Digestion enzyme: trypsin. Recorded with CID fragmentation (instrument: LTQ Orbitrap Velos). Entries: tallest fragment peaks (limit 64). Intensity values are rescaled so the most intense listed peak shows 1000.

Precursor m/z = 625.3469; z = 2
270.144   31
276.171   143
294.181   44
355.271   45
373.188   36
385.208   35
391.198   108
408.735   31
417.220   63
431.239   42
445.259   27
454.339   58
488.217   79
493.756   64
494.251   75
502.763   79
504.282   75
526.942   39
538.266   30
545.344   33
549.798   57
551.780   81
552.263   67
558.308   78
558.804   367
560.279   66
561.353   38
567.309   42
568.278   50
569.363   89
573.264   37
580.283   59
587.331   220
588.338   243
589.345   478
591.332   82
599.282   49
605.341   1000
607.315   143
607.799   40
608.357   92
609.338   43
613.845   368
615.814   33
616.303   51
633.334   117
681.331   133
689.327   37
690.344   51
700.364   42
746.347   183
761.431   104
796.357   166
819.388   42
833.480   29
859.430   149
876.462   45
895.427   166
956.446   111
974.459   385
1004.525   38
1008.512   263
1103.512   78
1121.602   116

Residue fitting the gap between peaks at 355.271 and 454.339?
They sit 99.068 apart, and that matches valine (V) (residue mass 99.068).

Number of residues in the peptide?
The peptide is 12 residues long.

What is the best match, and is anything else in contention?
KIIVDTYGGAGR (99%)

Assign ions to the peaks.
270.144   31 unassigned
276.171   143 unassigned
294.181   44 unassigned
355.271   45 b3+
373.188   36 unassigned
385.208   35 unassigned
391.198   108 unassigned
408.735   31 unassigned
417.220   63 y5+
431.239   42 unassigned
445.259   27 unassigned
454.339   58 b4+
488.217   79 unassigned
493.756   64 unassigned
494.251   75 unassigned
502.763   79 unassigned
504.282   75 unassigned
526.942   39 unassigned
538.266   30 unassigned
545.344   33 unassigned
549.798   57 unassigned
551.780   81 unassigned
552.263   67 unassigned
558.308   78 unassigned
558.804   367 unassigned
560.279   66 unassigned
561.353   38 unassigned
567.309   42 unassigned
568.278   50 unassigned
569.363   89 b5+
573.264   37 unassigned
580.283   59 y6+
587.331   220 unassigned
588.338   243 unassigned
589.345   478 unassigned
591.332   82 unassigned
599.282   49 unassigned
605.341   1000 unassigned
607.315   143 unassigned
607.799   40 unassigned
608.357   92 unassigned
609.338   43 unassigned
613.845   368 unassigned
615.814   33 unassigned
616.303   51 unassigned
633.334   117 unassigned
681.331   133 y7+
689.327   37 unassigned
690.344   51 unassigned
700.364   42 unassigned
746.347   183 unassigned
761.431   104 unassigned
796.357   166 y8+
819.388   42 unassigned
833.480   29 b7+
859.430   149 unassigned
876.462   45 unassigned
895.427   166 y9+
956.446   111 unassigned
974.459   385 unassigned
1004.525   38 unassigned
1008.512   263 y10+
1103.512   78 unassigned
1121.602   116 y11+